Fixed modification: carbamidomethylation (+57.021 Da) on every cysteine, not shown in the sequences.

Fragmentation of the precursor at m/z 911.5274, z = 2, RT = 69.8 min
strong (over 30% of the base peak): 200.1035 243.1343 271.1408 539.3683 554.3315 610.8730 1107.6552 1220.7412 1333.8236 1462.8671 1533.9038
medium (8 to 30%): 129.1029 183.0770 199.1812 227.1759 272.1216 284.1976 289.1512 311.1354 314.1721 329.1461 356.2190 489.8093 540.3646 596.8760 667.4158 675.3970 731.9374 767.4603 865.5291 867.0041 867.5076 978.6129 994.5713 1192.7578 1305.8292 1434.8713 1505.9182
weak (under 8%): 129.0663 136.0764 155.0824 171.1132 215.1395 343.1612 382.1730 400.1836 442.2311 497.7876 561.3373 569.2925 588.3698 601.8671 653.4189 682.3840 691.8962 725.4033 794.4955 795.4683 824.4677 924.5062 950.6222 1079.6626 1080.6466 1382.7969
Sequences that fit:
#1 IGLVRPGTALELLEAQAA: confident
PTMs: none
Formula: C81H140N22O25
Theoretical neutral mass: 1821.0360 Da
Error: +2.3 ppm
Backbone bonds with an ion: 12 of 17
Protein: Desmoplakin (DSP, P15924)
Observed mass: 1821.040 Da
Specificity: one end was not made by the enzyme
Residues whose order the peaks leave open: I1-G2, V4-R5, P6-T8, Q16-A17
Ions assigned: internal PG at 155.0824, b2 at 171.1132, internal LL-CO at 199.1812, internal AQ at 200.1035, internal LE-CO at 215.1395, internal LL at 227.1759, internal LE at 243.1343, y3-H2O at 271.1408, y3-NH3 at 272.1216, b3 at 284.1976, y3 at 289.1512, internal EAQ-H2O at 311.1354, internal ALE at 314.1721, internal EAQ at 329.1461, y4-NH3 at 343.1612, internal LEL at 356.2190, internal EAQA at 400.1836, internal LEAQ at 442.2311, b10 2+ at 489.8093, b5 at 539.3683, b11 2+ at 554.3315, internal PGTALE at 569.2925, b12-H2O 2+ at 601.8671, b12 2+ at 610.8730, b13 2+ at 667.4158, b14 2+ at 731.9374, b15 2+ at 767.4603, b8 at 794.4955, b9 at 865.5291, b17 2+ at 867.0041, b17 2+ 13C at 867.5076, a10 at 950.6222, b10 at 978.6129, a11 at 1079.6626, b11 at 1107.6552, b12 at 1220.7412, a13 at 1305.8292, b13 at 1333.8236, a14 at 1434.8713, b14 at 1462.8671, a15 at 1505.9182, b15 at 1533.9038

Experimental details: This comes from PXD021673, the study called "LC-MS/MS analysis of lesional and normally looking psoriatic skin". The sample was prepared from Homo sapiens. Sample details: material: healthy skin; clinical group: healthy volunteer. The peptides result from digestion with trypsin. Data were collected with HCD fragmentation on Q Exactive.